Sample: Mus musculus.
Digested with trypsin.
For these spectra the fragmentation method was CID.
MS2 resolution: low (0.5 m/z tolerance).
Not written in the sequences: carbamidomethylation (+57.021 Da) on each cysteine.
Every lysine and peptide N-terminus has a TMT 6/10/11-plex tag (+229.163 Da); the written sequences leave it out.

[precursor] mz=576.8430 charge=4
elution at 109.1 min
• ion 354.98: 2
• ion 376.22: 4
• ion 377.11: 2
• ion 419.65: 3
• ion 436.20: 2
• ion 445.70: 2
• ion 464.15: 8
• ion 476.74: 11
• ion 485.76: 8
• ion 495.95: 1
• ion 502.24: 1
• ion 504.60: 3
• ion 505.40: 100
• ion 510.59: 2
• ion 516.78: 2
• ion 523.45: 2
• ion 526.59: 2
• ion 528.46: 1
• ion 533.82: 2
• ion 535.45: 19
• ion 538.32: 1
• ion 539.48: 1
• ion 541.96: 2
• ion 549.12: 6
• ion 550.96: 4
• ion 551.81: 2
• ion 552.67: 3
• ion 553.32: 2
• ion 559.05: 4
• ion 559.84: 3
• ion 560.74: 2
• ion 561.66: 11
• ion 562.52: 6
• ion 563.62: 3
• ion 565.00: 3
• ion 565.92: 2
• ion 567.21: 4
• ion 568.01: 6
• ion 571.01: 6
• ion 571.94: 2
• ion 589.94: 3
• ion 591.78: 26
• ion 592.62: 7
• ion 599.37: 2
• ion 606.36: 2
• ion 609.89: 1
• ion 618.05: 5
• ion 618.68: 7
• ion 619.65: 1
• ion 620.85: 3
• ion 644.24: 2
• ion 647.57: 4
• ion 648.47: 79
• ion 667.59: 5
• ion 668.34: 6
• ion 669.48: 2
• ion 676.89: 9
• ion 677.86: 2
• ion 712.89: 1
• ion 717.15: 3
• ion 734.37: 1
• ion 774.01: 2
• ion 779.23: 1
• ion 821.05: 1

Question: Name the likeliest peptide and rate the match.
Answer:
  SLCPALVVILGNPIHDK (very strong, 99%)

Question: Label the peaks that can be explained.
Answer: 376.22 -> y1+, 476.74 -> y6++, 505.40 -> y7++, 535.45 -> b8++, 561.66 -> y8++, 591.78 -> b9++, 648.47 -> b10++, 676.89 -> b11++